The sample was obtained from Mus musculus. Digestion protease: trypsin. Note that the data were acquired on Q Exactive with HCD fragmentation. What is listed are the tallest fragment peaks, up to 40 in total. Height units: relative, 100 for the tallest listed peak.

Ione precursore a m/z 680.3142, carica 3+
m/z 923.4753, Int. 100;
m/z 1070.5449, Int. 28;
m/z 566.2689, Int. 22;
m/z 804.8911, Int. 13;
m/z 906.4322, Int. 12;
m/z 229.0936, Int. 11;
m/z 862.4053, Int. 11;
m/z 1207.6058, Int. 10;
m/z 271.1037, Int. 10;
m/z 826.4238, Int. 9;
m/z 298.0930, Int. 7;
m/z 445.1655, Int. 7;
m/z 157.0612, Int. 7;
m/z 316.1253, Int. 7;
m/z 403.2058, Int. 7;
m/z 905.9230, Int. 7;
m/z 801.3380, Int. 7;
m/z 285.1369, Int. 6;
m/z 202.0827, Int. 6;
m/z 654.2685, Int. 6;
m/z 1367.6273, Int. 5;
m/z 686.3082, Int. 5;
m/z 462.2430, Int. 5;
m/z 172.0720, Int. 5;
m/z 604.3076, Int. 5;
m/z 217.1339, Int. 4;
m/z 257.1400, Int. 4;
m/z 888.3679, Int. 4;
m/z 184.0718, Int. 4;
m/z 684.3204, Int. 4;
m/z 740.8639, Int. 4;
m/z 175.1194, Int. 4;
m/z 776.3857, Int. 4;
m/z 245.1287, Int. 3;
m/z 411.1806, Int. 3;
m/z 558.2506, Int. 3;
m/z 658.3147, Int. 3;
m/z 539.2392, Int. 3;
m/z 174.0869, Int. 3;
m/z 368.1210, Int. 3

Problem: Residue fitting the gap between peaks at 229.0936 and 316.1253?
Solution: A gap of 87.0317 fits serine (S), residue mass 87.0320.

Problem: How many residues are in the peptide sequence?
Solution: A total of 18 residues.

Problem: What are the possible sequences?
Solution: GGNSN(+0.98)GALC(+57.02)HFPFLYNNR 0.99

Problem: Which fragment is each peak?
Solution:
y1	175.12
y3	403.21
y4	566.27
y6	826.42
y7	923.48
y7++	462.24
y8	1070.54
y9	1207.61
y9++	604.31
y10	1367.63
y10++	684.32
y11++	740.86
y12++	776.39
y13++	804.89
y14++	862.41
y15++	905.92
b3	229.09
b4	316.13
internal-GN	172.07
internal-NS-CO	174.09
internal-NS-H2O	184.07
internal-NS	202.08
internal-FP-CO	217.13
internal-FP	245.13
internal-HF-CO	257.14
internal-HF	285.14
internal-LC(+57.02)H	411.18
internal-C(+57.02)HF	445.17
internal-LC(+57.02)HF	558.25
y15++ isotope	906.43

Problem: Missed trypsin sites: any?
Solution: No missed sites.

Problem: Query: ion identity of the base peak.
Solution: m/z 923.4753: y7, the last 7 residues (PFLYNNR), charge 1+.

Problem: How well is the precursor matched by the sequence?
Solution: Computed m/z 680.3111, giving +4.5 ppm error.

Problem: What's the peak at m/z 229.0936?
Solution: m/z 229.0936 is assigned as b3, that is, the first 3 residues (GGN), charge 1+.